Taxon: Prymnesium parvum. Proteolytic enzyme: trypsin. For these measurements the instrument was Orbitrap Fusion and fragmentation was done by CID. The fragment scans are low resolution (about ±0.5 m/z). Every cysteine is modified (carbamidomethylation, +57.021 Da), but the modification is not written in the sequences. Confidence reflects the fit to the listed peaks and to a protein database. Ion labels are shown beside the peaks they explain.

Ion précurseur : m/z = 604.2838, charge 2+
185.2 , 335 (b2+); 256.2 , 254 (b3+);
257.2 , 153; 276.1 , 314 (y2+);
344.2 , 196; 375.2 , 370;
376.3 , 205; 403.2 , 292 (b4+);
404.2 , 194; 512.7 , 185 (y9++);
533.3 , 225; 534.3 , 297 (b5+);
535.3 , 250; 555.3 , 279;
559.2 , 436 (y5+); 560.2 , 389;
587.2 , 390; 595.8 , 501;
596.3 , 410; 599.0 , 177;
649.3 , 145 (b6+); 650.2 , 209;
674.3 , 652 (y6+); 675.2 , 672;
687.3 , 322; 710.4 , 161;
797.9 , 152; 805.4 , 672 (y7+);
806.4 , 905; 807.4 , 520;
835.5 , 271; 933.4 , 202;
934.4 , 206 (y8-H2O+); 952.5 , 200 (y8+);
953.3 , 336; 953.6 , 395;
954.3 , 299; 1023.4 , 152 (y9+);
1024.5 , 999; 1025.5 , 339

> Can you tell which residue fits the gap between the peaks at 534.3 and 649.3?
Taking the difference yields 115.0, in agreement with aspartate (D), residue mass 115.0.

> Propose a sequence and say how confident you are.
1) LAAFMDPADEK [99%]

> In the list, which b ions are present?
b2, b3, b4, b5 and b6.

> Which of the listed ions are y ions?
y2, y5, y6, y7, y8 and y9.